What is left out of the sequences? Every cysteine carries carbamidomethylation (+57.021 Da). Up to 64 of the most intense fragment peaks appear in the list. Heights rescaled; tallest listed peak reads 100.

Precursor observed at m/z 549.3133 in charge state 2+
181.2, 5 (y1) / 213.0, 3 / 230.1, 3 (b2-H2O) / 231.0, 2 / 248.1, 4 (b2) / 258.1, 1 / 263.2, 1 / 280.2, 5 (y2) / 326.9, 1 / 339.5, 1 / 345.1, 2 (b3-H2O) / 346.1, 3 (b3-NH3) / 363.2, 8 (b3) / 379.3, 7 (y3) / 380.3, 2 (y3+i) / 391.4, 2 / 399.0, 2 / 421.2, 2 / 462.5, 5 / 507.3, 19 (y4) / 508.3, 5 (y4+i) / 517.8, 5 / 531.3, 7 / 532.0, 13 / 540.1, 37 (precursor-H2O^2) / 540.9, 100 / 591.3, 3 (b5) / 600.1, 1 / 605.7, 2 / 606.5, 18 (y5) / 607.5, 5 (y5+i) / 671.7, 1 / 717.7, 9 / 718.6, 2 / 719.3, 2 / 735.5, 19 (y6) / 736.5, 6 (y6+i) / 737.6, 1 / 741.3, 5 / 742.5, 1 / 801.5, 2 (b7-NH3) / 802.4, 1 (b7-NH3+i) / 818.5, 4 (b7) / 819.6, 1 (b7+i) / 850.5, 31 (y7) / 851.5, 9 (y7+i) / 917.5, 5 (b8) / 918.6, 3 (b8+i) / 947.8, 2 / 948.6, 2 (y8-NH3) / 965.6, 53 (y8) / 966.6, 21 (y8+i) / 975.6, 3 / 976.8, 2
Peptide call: K[+4.0251]DDEVQVVR[+6.0201]
Match confidence: almost certain, 99%
Alternatives: none
Modified residues: a SILAC label on K1 and a heavy SILAC label on R9
Matched intensity: 62%
Bonds covered: 8 of 8
Residues whose order the peaks leave open: none

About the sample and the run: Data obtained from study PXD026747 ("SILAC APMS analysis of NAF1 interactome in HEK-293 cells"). The sample is from Homo sapiens. Affinity purification of GFP-tagged H/ACA RNP proteins (NAF1, NHP2, GAR1) from inducible HEK293 cells with SILAC labelling against control cells without the tagged protein. The aim is to map the interactome and the assembly intermediates of box H/ACA RNPs. Conditions of this sample: strain: Flp-In T-REx 293; material: cells; time: 3 h induction. Digested with trypsin. The instrument was LTQ Orbitrap Elite. Fragment m/z values are accurate only to about 0.5.